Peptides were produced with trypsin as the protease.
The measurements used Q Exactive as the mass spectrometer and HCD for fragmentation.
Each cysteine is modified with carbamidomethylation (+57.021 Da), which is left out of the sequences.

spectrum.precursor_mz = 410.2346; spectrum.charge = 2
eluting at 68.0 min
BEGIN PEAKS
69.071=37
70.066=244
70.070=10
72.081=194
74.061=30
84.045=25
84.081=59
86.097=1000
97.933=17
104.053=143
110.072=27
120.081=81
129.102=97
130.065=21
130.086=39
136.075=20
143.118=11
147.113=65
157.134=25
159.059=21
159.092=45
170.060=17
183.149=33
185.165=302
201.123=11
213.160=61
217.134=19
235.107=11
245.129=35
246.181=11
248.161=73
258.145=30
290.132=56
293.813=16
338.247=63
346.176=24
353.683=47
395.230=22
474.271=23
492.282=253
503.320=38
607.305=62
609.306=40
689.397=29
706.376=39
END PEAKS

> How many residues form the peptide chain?
Residues: 7.

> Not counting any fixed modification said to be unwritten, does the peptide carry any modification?
No reportable modification.

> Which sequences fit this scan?
  IVDPFTK | 0.99

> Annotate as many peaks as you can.
imm P (70.066), imm V (72.081), imm T (74.061), imm K-NH3 (84.081), imm L/I (86.097), imm F (120.081), y1-H2O+ (129.102), y1-NH3+ (130.086), y1+ (147.113), a2+ (185.165), b2+ (213.160), internal PF-CO (217.134), internal PF (245.129), y2+ (248.161), internal PFT (346.176), y3+ (395.230), y4-H2O+ (474.271), y4+ (492.282), y5+ (607.305), y6+ (706.376)

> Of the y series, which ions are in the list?
y1, y2, y3, y4, y5 and y6.

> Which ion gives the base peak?
m/z: 86.097 | Ion: imm L/I | Description: the immonium ion of leucine or isoleucine

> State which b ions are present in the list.
b2.